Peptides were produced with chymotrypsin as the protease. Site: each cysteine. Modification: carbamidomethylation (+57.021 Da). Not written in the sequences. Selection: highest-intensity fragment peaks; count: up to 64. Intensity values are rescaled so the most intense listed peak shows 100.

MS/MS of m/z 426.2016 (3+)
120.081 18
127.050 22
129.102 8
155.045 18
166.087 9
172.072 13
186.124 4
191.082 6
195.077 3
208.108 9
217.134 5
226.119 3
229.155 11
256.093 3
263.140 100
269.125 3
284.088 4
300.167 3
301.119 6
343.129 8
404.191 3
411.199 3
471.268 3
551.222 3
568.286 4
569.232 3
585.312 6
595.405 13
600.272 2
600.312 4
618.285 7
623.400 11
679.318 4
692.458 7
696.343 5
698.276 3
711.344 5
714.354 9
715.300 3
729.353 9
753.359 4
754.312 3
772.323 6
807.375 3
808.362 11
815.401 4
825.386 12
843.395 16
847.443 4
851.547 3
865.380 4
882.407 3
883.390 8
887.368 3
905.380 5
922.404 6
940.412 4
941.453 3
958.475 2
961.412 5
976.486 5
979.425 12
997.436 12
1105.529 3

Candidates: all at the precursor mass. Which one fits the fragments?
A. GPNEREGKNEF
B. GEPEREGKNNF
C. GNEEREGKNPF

C, sequence GNEEREGKNPF. Matched b and y ion counts: 2 for A, 1 for B and 9 for C.

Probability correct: 0.99
Annotated peaks:
* 120.081 = Imm-F
* 155.045 = b2-NH3
* 166.087 = y1
* 172.072 = b2
* 186.124 = int(GK)
* 263.140 = y2
* 284.088 = b3-NH3
* 300.167 = int(GKN)
* 301.119 = b3
* 471.268 = int(REGK)
* 569.232 = b5-NH3
* 698.276 = b6-NH3
* 715.300 = b6
* 754.312 = b7-H2O
* 772.323 = b7
* 847.443 = y7
* 882.407 = b8-H2O
* 883.390 = b8-NH3
* 958.475 = y8-H2O
* 976.486 = y8
* 997.436 = b9-NH3
* 1105.529 = y9